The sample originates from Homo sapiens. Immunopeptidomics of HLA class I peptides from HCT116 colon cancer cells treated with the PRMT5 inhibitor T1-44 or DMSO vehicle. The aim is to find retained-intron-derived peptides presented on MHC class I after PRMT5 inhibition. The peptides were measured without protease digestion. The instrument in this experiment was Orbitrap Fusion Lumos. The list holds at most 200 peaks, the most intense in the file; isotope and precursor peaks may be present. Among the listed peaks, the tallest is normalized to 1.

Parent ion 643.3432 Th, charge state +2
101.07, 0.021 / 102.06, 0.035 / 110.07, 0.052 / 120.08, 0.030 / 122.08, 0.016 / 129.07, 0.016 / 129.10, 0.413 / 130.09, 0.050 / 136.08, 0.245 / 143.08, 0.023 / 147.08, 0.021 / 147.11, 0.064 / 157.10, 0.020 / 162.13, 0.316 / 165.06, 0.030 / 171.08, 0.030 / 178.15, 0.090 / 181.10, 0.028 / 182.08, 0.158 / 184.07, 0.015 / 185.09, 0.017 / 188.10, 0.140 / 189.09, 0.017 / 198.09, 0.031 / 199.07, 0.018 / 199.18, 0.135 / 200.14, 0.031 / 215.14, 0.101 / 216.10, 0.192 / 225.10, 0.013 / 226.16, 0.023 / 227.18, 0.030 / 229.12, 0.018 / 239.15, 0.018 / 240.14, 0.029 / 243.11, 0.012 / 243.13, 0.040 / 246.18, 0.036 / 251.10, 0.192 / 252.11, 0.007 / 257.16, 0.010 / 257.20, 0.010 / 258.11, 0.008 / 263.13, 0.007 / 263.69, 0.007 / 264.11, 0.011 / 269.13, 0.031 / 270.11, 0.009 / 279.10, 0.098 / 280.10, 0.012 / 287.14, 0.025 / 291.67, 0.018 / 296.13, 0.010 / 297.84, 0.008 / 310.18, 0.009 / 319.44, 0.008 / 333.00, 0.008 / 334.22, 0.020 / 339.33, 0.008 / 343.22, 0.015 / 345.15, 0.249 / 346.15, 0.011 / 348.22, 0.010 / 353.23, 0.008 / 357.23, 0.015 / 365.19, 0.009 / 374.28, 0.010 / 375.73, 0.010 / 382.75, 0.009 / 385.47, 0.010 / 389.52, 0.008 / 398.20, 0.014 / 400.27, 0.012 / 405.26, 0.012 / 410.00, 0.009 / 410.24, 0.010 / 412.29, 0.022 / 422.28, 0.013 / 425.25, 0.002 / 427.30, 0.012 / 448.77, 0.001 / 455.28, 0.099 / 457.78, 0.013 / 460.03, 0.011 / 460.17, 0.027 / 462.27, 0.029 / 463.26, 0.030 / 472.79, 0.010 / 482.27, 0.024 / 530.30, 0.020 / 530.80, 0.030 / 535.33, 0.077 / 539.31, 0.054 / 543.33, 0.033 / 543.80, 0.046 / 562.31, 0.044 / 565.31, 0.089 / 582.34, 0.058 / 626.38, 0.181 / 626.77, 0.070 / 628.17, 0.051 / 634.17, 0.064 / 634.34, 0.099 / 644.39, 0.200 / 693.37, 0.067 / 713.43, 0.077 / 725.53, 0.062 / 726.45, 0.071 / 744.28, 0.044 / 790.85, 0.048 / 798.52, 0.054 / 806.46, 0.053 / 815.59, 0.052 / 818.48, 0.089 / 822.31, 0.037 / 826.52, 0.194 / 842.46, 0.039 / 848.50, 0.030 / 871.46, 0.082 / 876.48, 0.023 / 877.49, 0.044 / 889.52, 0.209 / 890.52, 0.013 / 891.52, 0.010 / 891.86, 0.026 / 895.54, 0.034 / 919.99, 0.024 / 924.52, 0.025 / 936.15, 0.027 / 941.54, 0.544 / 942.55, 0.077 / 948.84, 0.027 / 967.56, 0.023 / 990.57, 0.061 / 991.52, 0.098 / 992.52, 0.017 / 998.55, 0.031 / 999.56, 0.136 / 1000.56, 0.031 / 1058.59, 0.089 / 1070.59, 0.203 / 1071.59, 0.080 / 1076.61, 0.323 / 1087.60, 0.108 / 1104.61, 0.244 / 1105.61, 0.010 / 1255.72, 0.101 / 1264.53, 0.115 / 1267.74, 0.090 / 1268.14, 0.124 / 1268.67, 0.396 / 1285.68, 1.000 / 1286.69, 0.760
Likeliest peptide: NTAKKGLIDYY 0.99
Calculated mass: 1284.6714 Da; Error: +0.3 ppm; Cleavages seen: 8 of 10; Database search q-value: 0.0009; Protein: DNA polymerase iota (POLI, Q9UNA4); Taxon: Homo sapiens; Neutral mass: 1284.672 Da; Order not fixed by the main ion series: N1-T2, G6-L7
Explained peaks: 182.08 (y1) | 345.15 (y2) | 460.17 (y3) | 871.46 (y7) | 999.56 (y8) | 1070.59 (y9) | 216.10 (b2) | 287.14 (b3) | 543.33 (b5) | 713.43 (b7) | 826.52 (b8) | 941.54 (b9) | 1104.61 (b10) | 198.09 (b2-18) | 199.07 (b2-17) | 269.13 (b3-18) | 270.11 (b3-17) | 398.20 (b4-17) | 582.34 (b6-18) | 291.67 (b6-18^2) | 348.22 (b7-18^2) | 924.52 (b9-17) | 462.27 (b9-18^2) | 543.80 (b10-18^2) | 188.10 (a2) | 798.52 (a8) | 1076.61 (a10) | 634.34 (prec-18^2) | 1285.68 (prec) | 412.29 (KGLI internal) | 427.30 (KKGL internal) | 136.08 (imm. Y) | 346.15 (y2 M+1) | 942.55 (b9 M+1) | 1000.56 (y8 M+1) | 1071.59 (y9 M+1) | 1105.61 (b10 M+1) | 1286.69 (prec M+1)